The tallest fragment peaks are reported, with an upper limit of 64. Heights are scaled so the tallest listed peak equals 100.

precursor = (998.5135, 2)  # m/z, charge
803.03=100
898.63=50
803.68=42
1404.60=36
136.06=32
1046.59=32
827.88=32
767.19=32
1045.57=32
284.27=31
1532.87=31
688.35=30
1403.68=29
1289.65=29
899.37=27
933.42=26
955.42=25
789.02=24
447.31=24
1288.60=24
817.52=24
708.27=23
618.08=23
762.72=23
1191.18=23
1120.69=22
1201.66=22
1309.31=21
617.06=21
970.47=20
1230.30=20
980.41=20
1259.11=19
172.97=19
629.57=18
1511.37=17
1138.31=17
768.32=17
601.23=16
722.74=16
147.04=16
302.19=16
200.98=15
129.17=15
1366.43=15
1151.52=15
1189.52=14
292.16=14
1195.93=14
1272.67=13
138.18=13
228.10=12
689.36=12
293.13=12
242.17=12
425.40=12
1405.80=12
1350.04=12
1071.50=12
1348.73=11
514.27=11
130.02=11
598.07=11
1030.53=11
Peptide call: SLTYKDSGVDIEAGNSLVK [secure]
Modified residues: none; Theoretical neutral mass: 1995.0161 Da; Matched intensity: 35%; Cleavages seen: 9 of 18; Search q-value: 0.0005; From protein: Trifunctional purine biosynthetic protein adenosine-3 (gart.L, A0A1L8HCS3); Taxon: Xenopus laevis; Stretches of unproven order: S1-L2, Y4-K5, G8-V9, D10-I11, A13-V18
Fragment ions: y1-H2O 129.17, immonium Y 136.06, y1 147.04, a2 172.97, b2 200.98, y2-H2O 228.10, b3-H2O 284.27, b3 302.19, b4-H2O 447.31, y12^2 601.23, y7 688.35, y7 isotope 689.36, b6 708.27, y8 817.52, y17^2 898.63, b9-H2O 933.42, y10 1045.57, a11 1151.52, y12 1201.66, y13 1288.60, y14 1403.68

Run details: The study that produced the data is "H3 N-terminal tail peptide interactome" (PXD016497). The sample material stems from Xenopus laevis. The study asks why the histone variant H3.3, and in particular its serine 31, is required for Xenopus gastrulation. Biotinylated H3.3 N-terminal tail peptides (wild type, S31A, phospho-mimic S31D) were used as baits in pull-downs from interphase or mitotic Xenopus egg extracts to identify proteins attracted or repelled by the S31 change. Protease for the digest: trypsin. These are HCD spectra acquired on Orbitrap Fusion. The fragment scans are low resolution (about ±0.5 m/z).